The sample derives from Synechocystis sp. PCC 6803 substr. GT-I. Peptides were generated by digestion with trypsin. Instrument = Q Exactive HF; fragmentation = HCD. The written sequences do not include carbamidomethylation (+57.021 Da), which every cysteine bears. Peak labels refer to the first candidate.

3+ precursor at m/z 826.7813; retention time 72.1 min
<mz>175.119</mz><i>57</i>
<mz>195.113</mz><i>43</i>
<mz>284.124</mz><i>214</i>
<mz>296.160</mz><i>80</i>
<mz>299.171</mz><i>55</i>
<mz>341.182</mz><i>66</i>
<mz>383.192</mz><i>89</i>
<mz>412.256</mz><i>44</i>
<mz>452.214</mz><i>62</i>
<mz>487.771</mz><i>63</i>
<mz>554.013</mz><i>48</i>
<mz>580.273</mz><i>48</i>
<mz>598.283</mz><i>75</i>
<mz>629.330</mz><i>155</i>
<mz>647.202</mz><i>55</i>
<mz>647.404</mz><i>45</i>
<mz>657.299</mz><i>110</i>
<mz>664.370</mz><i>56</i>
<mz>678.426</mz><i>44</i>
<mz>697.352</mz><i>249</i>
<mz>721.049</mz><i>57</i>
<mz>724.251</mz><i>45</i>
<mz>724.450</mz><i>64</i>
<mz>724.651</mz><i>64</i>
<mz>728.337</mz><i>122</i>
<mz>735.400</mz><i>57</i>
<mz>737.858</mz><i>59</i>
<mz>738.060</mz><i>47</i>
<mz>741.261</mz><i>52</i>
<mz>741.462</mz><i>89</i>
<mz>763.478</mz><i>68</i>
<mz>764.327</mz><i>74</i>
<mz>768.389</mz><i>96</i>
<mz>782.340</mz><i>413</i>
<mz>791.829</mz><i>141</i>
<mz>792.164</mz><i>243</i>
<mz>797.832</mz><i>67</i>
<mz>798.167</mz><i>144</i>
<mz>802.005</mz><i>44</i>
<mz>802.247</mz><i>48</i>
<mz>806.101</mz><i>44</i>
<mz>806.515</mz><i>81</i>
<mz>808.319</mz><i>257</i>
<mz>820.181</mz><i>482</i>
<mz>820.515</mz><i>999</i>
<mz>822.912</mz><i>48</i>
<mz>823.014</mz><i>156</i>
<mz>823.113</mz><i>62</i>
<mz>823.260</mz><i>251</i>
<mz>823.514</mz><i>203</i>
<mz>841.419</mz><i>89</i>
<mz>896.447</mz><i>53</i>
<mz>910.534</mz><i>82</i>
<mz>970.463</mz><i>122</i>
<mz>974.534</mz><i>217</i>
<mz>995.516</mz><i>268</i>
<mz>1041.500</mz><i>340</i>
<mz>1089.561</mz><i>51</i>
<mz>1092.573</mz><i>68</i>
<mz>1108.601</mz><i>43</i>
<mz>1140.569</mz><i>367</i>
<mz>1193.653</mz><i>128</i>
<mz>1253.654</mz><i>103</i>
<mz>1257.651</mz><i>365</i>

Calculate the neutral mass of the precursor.
Computed: 2477.322 Da. Method: (m/z − 1.00728) × 3.

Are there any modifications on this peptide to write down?
Yes, it has cyclisation to pyroglutamate on the N-terminus and oxidation on M24.

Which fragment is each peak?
{"y13": 1257.65, "b10": 995.52, "b7": 697.35, "y10": 974.53, "int. PAD": 284.12, "y13 2+": 629.33, "y13-CH4SO": 1193.65, "b8": 768.39, "b4": 383.19, "y10-CH4SO": 910.53, "b3": 296.16, "b6": 598.28, "y10 2+": 487.77, "b5-H2O": 452.21, "y7": 735.40, "y6": 664.37, "int. QVA": 299.17, "b9": 896.45, "y11": 1089.56, "b6-H2O": 580.27, "int. AQVL": 412.26, "b11": 1108.60}

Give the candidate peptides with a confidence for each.
- (pyro)-QLASSQVAQVLIPADPAAAASVLM(ox)K: 99%

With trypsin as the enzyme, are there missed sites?
Count: 0.

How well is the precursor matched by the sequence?
From the calculated m/z, 826.7806, an error of +0.9 ppm follows.

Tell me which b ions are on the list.
b3, b4, b6, b7, b8, b9, b10 and b11.